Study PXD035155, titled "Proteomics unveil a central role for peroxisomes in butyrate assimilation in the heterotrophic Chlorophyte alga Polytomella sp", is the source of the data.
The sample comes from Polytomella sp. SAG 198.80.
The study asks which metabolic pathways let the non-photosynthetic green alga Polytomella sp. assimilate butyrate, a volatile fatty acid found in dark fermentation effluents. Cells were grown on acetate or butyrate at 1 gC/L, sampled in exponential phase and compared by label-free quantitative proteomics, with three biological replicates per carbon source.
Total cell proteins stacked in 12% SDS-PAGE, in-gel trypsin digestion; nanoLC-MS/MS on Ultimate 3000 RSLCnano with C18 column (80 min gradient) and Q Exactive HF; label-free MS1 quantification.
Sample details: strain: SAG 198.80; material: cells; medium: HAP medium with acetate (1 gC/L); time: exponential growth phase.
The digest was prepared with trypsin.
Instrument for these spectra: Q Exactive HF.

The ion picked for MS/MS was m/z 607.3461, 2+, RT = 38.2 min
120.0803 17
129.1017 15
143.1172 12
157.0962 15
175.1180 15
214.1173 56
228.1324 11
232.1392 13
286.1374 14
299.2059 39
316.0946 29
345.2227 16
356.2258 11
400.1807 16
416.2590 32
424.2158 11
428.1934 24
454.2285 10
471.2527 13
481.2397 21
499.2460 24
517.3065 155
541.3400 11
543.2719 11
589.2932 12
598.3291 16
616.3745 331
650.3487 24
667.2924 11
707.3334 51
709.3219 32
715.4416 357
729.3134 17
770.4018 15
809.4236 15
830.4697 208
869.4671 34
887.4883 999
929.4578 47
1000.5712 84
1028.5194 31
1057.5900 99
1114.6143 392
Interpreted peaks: nothing assigned
Call: none found
Observed mass: 1212.678 Da